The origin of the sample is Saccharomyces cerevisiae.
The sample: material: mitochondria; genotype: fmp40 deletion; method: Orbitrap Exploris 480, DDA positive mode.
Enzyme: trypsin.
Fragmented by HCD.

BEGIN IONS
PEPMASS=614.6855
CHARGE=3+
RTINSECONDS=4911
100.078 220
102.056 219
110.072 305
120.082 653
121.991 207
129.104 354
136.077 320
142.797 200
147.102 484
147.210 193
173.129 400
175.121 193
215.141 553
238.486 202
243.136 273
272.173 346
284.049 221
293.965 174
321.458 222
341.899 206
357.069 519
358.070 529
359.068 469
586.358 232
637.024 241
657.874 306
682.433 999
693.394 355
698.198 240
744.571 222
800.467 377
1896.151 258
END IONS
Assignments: 175.12 y1; 272.17 y2; 682.43 y6; 657.87 y12(2+); 693.39 y13(2+); 800.47 y15(2+); 243.14 b2; 215.14 a2; 102.06 Imm-E
Candidate: LETLAAIPDTLPTLVPR, carrying a sodium ion in place of a proton (+21.982 Da) at an undetermined site
Conf.: 0.40
Other contenders: -